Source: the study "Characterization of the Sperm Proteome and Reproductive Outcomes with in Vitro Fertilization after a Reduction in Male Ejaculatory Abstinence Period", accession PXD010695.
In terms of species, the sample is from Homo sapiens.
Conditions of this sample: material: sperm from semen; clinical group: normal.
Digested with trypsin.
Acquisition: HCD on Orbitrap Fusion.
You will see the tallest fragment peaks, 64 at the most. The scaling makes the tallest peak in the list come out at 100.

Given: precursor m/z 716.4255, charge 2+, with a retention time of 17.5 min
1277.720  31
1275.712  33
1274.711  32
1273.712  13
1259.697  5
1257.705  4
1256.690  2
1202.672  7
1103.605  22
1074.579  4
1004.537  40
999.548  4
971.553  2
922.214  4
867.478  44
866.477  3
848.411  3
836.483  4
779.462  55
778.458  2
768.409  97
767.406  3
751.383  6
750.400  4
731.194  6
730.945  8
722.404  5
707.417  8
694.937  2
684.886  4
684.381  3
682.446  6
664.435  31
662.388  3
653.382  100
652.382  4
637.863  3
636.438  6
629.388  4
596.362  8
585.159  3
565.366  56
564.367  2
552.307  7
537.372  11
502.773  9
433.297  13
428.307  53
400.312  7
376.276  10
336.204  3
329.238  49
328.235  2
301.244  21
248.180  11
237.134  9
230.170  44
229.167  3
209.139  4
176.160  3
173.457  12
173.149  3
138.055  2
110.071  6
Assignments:
110.071 → imm. H
209.139 → int. VH-CO
230.170 → whole tag
237.134 → int. VH
301.244 → a1
329.238 → b1
336.204 → int. VHV
376.276 → y1
400.312 → a2
428.307 → b2
433.297 → y2
502.773 → y7^2+
537.372 → a3
552.307 → y8^2+
565.366 → b3
596.362 → y3
636.438 → a4
653.382 → y4
664.435 → b4
707.417 → prec-H2O^2+
751.383 → y5-NH3
768.409 → y5
779.462 → b5
836.483 → b6
867.478 → y6
971.553 → a7
999.548 → b7
1004.537 → y7
1103.605 → y8
Plausible peptides:
1. (tmt)-VVHVN(deam)GYGK(tmt) | 0.99
Modifications: a TMT 6/10/11-plex tag on the N-terminus, deamidation on N5 and a TMT 6/10/11-plex tag on K9
Chemical formula: C60[13C]8H108N14[15N]2O17
Mass error: +5.4 ppm
Matched intensity: 75%
Backbone bonds with an ion: 8 of 8
Taxon: Homo sapiens
Precursor neutral mass: 1430.836 Da
Order taken from the database: none